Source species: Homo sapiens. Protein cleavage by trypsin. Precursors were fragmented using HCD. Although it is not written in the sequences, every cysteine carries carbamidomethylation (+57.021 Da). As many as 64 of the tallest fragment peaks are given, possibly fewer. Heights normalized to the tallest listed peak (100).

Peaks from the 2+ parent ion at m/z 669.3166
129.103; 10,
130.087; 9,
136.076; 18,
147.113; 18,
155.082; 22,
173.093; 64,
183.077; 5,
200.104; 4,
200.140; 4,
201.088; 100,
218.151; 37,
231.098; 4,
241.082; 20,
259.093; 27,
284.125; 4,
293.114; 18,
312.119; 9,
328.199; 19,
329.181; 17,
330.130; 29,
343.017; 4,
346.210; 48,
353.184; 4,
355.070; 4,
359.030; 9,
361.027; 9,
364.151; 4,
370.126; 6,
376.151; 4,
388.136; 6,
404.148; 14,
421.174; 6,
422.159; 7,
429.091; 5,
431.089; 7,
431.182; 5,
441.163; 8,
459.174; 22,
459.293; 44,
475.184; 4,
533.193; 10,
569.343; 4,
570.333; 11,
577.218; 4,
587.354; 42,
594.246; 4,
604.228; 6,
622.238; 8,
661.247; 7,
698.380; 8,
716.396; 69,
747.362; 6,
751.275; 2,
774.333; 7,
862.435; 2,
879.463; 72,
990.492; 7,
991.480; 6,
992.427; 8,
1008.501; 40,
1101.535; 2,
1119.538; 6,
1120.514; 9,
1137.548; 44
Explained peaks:
- 147.113: y1
- 218.151: y2
- 346.210: y3
- 459.293: y4
- 587.354: y5
- 716.396: y6
- 879.463: y7
- 1008.501: y8
- 1137.548: y9
- 201.088: b2
- 330.130: b3
- 459.174: b4
- 622.238: b5
- 751.275: b6
- 992.427: b8
- 129.103: y1-H2O
- 130.087: y1-NH3
- 200.140: y2-H2O
- 328.199: y3-H2O
- 329.181: y3-NH3
- 570.333: y5-NH3
- 698.380: y6-H2O
- 862.435: y7-NH3
- 990.492: y8-H2O
- 991.480: y8-NH3
- 1119.538: y9-H2O
- 1120.514: y9-NH3
- 183.077: b2-H2O
- 312.119: b3-H2O
- 441.163: b4-H2O
- 604.228: b5-H2O
- 173.093: a2
- 431.182: a4
- 594.246: a5
- 200.104: int QA
- 231.098: int Q[Deamidated]E-CO
- 241.082: int Q[Deamidated]E-H2O
- 259.093: int Q[Deamidated]E
- 293.114: int EY
- 370.126: int Q[Deamidated]EE-H2O
- 388.136: int Q[Deamidated]EE
- 404.148: int EEY-H2O
- 421.174: int YEQ
- 422.159: int EEY
- 136.076: Y immonium
Putative peptide: AQ[Deamidated]EEYEQIQAK
How sure: 99%
Also possible: none
Explained intensity: 88%
Bond coverage: 9 of 10
Neutral mass: 1336.619 Da